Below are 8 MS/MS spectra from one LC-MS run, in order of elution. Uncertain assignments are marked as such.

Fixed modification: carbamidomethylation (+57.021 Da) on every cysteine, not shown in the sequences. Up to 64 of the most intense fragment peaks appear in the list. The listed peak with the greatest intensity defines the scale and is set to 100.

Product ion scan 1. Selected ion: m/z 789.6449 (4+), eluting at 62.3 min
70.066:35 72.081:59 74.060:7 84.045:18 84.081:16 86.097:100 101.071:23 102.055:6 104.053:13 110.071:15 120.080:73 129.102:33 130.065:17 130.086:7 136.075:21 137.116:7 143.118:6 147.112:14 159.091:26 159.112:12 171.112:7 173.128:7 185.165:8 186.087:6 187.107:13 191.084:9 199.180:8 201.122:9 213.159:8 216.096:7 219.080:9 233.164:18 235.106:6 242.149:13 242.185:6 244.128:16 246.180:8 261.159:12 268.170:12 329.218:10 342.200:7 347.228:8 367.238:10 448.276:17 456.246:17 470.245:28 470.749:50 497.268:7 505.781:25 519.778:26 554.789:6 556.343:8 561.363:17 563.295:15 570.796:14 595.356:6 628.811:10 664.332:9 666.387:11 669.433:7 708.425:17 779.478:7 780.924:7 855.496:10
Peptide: LKHYGPGWVSMANAGKDTN(+0.98)GSQFFITTVK
Estimated confidence: 75%
Could also be: LKHYGPGWVSMAN(+0.98)AGKDTNGSQFFITTVK [10%]; LKHYGPGWVSMANAGKDTNGSQ(+0.98)FFITTVK [5%]
Same sequence; the site is what is uncertain.
Fragment ions for the first candidate: immonium P = 70.066 | immonium V = 72.081 | y1++ = 74.060 | immonium Q-NH3 = 84.045 | immonium K-NH3 = 84.081 | immonium L/I = 86.097 | immonium Q = 101.071 | immonium M = 104.053 | immonium H = 110.071 | immonium F = 120.080 | y1-H2O = 129.102 | y1-NH3 = 130.086 | immonium Y = 136.075 | y1 = 147.112 | immonium W = 159.091 | VS-CO internal = 159.112 | TV-CO internal = 173.128 | AN internal = 186.087 | VS internal = 187.107 | SM-CO internal = 191.084 | TV internal = 201.122 | SQ internal = 216.096 | SM internal = 219.080 | FI-CO internal = 233.164 | b2 = 242.185 | KD internal = 244.128 | y2 = 246.180 | FI internal = 261.159 | y3-H2O = 329.218 | y3 = 347.228 | y4 = 448.276 | b8++ = 470.245 | b9++ = 519.778 | y5 = 561.363 | b10++ = 563.295 | b11++ = 628.811 | b12++ = 664.332 | y6 = 708.425 | y7 = 855.496

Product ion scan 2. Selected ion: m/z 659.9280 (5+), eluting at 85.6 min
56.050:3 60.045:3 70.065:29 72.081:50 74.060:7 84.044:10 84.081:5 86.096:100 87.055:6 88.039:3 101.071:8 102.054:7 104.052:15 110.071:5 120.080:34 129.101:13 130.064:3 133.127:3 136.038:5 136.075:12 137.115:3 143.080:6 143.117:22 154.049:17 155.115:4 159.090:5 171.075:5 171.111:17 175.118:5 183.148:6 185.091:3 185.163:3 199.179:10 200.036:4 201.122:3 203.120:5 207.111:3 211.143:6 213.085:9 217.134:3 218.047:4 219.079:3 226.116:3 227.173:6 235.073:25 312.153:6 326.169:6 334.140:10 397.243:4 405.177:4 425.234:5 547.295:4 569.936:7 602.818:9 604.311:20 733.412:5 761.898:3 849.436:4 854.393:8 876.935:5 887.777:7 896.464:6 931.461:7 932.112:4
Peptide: SM(+15.99)VAVMDSDTTGKLGFEEFKYLWNNIKR
Estimated confidence: 90%
Bond coverage: 8 of 27
Fragment ions: a1 = 60.045 | immonium V = 72.081 | immonium T = 74.060 | immonium E-H2O = 84.044 | immonium K-NH3 = 84.081 | immonium L/I = 86.096 | immonium N = 87.055 | immonium D = 88.039 | immonium E = 102.054 | immonium M = 104.052 | immonium F = 120.080 | immonium Y = 136.075 | VA-CO internal = 143.117 | immonium W = 159.090 | b2-CH4SO = 171.075 | VA internal = 171.111 | y1 = 175.118 | b2 = 235.073 | b3 = 334.140 | b4 = 405.177 | y12+++ = 547.295 | y21+++ = 849.436 | y22+++ = 887.777 | y23+++ = 931.461

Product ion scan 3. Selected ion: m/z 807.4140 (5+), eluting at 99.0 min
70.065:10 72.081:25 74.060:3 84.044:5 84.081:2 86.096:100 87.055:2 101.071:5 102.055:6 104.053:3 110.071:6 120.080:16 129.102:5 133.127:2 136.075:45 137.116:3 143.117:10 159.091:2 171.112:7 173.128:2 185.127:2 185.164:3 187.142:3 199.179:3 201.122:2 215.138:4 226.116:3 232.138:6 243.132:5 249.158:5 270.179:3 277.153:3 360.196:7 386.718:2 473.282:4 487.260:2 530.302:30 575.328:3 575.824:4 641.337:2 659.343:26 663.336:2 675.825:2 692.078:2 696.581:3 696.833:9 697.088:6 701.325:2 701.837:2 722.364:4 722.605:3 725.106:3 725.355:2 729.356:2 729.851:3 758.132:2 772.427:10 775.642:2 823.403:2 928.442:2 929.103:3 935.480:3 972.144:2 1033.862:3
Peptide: TRQTWLLLHMYDSDKVPDEHFSTLLAYLEGLQGR
Estimated confidence: 90%
Bond coverage: 12 of 33
Fragment ions: immonium P = 70.065 | immonium V = 72.081 | a1 = 74.060 | immonium E-H2O = 84.044 | immonium K-NH3 = 84.081 | immonium L/I = 86.096 | immonium Q = 101.071 | immonium E = 102.055 | immonium M = 104.053 | immonium H = 110.071 | immonium F = 120.080 | immonium Y = 136.075 | GL-CO internal = 143.117 | immonium W = 159.091 | GL internal = 171.112 | LA internal = 185.127 | TL-CO internal = 187.142 | TL internal = 215.138 | y2 = 232.138 | LE internal = 243.132 | YL-CO internal = 249.158 | YL internal = 277.153 | y3 = 360.196 | y7++ = 386.718 | y4 = 473.282 | b4 = 487.260 | y5 = 530.302 | b9++ = 575.328 | b9++ 13C = 575.824 | y6-H2O = 641.337 | y6 = 659.343 | b16+++ = 663.336 | y7 = 772.427 | b13++ = 823.403 | y8 = 935.480 | b24+++ = 972.144

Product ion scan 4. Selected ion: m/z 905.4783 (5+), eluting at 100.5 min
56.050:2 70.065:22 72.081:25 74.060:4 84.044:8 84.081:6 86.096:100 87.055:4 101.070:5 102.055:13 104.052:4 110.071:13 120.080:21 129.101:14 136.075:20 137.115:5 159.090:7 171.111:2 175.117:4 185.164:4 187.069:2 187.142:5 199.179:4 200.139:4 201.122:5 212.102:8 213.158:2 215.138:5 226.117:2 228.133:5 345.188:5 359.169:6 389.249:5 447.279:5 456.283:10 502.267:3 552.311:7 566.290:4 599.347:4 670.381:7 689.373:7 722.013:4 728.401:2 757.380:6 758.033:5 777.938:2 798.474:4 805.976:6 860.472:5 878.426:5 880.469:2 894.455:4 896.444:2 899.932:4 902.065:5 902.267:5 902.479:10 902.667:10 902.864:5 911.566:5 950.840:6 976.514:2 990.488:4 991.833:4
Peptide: RSELIAKIPNFWVTTFVNHPQVSALLGEEDEEALHYLTR
Estimated confidence: 90%
Bond coverage: 13 of 38
Fragment ions: immonium P = 70.065 | immonium V = 72.081 | immonium T = 74.060 | immonium E-H2O = 84.044 | immonium K-NH3 = 84.081 | immonium L/I = 86.096 | immonium N = 87.055 | immonium Q = 101.070 | immonium E = 102.055 | immonium H = 110.071 | immonium F = 120.080 | immonium Y = 136.075 | immonium W = 159.090 | LG internal = 171.111 | y1 = 175.117 | GE internal = 187.069 | LT-CO internal = 187.142 | AK internal = 200.139 | VT internal = 201.122 | PN internal = 212.102 | LT internal = 215.138 | PQ internal = 226.117 | QV internal = 228.133 | y5++ = 345.188 | PNF internal = 359.169 | y3 = 389.249 | b8-H2O++ = 447.279 | b8++ = 456.283 | y4 = 552.311 | y9++ = 566.290 | b5 = 599.347 | b6 = 670.381 | y5 = 689.373 | b12++ = 728.401 | y20+++ = 757.380 | b13++ = 777.938 | b7 = 798.474 | y15++ = 894.455 | parent-NH3^5 = 902.065 | parent-NH3^5 13C = 902.267 | b8 = 911.566 | y26+++ = 990.488

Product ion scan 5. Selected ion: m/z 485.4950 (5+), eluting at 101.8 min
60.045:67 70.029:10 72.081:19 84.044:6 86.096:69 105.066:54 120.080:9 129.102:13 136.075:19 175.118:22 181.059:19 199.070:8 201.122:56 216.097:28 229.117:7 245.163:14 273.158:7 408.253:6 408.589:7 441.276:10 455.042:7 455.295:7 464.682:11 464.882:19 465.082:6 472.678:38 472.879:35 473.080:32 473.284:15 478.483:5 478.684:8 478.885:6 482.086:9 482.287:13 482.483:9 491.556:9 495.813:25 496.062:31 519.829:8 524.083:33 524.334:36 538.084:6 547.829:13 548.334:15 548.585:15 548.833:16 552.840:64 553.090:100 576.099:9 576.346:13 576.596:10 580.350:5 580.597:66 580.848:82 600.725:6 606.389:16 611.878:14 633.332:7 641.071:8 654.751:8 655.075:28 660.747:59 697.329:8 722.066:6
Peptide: SQDIYLRLLVKLYRFLARR
Estimated confidence: 90%
Bond coverage: 7 of 18
Fragment ions: a1 = 60.045 | immonium V = 72.081 | immonium Q-NH3 = 84.044 | immonium L/I = 86.096 | immonium F = 120.080 | immonium Y = 136.075 | y1 = 175.118 | b2-NH3 = 199.070 | b2 = 216.097 | y9+++ = 408.253 | y9+++ 13C = 408.589 | y10+++ = 441.276 | parent-NH3^5 = 482.086 | parent-NH3^5 13C = 482.287 | y8++ = 547.829 | y8++ 13C = 548.334 | y8++ 13C2 = 548.833 | y14+++ = 606.389 | y9++ = 611.878 | y15+++ = 660.747

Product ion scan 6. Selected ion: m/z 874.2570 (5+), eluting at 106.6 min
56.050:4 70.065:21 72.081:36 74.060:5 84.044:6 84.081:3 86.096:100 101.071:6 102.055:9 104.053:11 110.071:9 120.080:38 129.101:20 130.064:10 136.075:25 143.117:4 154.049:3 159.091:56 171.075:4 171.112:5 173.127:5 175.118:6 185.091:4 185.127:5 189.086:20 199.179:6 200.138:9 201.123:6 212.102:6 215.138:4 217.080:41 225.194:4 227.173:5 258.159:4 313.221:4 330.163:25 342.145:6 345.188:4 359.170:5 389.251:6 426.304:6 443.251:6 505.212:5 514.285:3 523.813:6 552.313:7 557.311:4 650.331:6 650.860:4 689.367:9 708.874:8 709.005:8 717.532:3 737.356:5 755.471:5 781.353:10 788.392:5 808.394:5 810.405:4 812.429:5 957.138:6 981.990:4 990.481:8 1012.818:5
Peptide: SELIAKIPNFWVTTFVNHPQVSALLGEEDEEALHYLTR
Estimated confidence: 90%
Bond coverage: 12 of 37
Fragment ions: immonium P = 70.065 | immonium V = 72.081 | immonium T = 74.060 | immonium E-H2O = 84.044 | immonium K-NH3 = 84.081 | immonium L/I = 86.096 | immonium Q = 101.071 | immonium E = 102.055 | immonium H = 110.071 | immonium F = 120.080 | immonium Y = 136.075 | LG-CO internal = 143.117 | immonium W = 159.091 | LG internal = 171.112 | VT-CO internal = 173.127 | y1 = 175.118 | IA internal = 185.127 | a2 = 189.086 | LI-CO internal = 199.179 | AK internal = 200.138 | VT internal = 201.123 | PN internal = 212.102 | LT internal = 215.138 | b2 = 217.080 | LI internal = 227.173 | y2-H2O = 258.159 | IAK internal = 313.221 | b3 = 330.163 | y5++ = 345.188 | PNF internal = 359.170 | y3 = 389.251 | LIAK internal = 426.304 | b4 = 443.251 | b5 = 514.285 | y4 = 552.313 | b10++ = 557.311 | y5 = 689.367 | b7 = 755.471 | y13++ = 781.353 | y26+++ = 990.481

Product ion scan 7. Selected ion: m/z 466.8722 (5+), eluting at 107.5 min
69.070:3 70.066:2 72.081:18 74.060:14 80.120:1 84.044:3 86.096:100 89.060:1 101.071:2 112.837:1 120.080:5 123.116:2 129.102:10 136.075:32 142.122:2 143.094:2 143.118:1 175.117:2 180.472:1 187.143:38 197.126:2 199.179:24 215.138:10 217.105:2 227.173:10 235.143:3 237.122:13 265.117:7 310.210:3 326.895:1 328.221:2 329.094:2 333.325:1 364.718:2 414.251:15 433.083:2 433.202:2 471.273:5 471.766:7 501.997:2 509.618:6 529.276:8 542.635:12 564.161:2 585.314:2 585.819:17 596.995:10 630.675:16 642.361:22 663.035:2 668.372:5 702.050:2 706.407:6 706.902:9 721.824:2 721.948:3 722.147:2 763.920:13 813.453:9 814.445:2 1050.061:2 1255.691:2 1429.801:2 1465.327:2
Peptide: ILTLTYVDKLIDDVHRLFR
Estimated confidence: 99%
Bond coverage: 14 of 18
Fragment ions: immonium V = 72.081 | immonium T = 74.060 | immonium L/I = 86.096 | immonium F = 120.080 | immonium Y = 136.075 | y1 = 175.117 | LT-CO internal = 187.143 | LT-H2O internal = 197.126 | a2 = 199.179 | LT internal = 215.138 | b2 = 227.173 | TY-CO internal = 237.122 | TY internal = 265.117 | b3-H2O = 310.210 | b3 = 328.221 | y5++ = 364.718 | y6++ = 414.251 | y11+++ = 471.273 | y7++ = 471.766 | y12+++ = 509.618 | y8++ = 529.276 | y13+++ = 542.635 | y9++ = 585.819 | y14+++ = 596.995 | y15+++ = 630.675 | y10++ = 642.361 | y16+++ = 668.372 | y17+++ = 702.050 | y11++ = 706.407 | y11++ 13C = 706.902 | y12++ = 763.920 | y13++ = 813.453

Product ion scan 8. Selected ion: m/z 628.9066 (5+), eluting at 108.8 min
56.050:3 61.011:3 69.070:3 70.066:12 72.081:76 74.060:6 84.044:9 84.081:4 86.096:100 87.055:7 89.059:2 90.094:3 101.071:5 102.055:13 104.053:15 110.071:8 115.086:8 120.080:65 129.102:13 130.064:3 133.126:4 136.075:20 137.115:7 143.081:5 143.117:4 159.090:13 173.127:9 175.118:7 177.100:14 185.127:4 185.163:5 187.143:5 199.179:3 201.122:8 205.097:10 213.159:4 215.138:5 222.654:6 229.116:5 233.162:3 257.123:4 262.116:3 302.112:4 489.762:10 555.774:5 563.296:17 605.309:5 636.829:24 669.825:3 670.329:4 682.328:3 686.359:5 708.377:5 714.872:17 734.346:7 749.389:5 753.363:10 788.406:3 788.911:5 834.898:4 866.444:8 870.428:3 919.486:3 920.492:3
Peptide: AANWYEREIWDMFGVFFANHPDLRR
Estimated confidence: 90%
Bond coverage: 10 of 24
Fragment ions: immonium P = 70.066 | immonium V = 72.081 | immonium E-H2O = 84.044 | immonium L/I = 86.096 | immonium N = 87.055 | immonium E = 102.055 | immonium M = 104.053 | immonium H = 110.071 | a2 = 115.086 | immonium F = 120.080 | immonium Y = 136.075 | b2 = 143.081 | immonium W = 159.090 | y1 = 175.118 | FG-CO internal = 177.100 | DL-CO internal = 201.122 | FG internal = 205.097 | y3++ = 222.654 | DL internal = 229.116 | b3 = 257.123 | WD internal = 302.112 | y8++ = 489.762 | y9++ = 563.296 | y10++ = 636.829 | y11++ = 686.359 | y12++ = 714.872 | y13++ = 788.406 | y13++ 13C = 788.911

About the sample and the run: The biological material was derived from Homo sapiens. The study maps where in the cell proteins are degraded by the proteasome in U2OS osteosarcoma cells. It combines proteasome inhibitor treatment with SILAC quantitative proteomics and subcellular fractionation into nuclear, cytosolic, membrane and cytoskeletal compartments, followed by protein or peptide fractionation before LC-MS. The sample: strain: U2OS; material: cells; method: SILAC labelling, Q Exactive. For digestion, trypsin was used. The spectra were recorded with HCD fragmentation.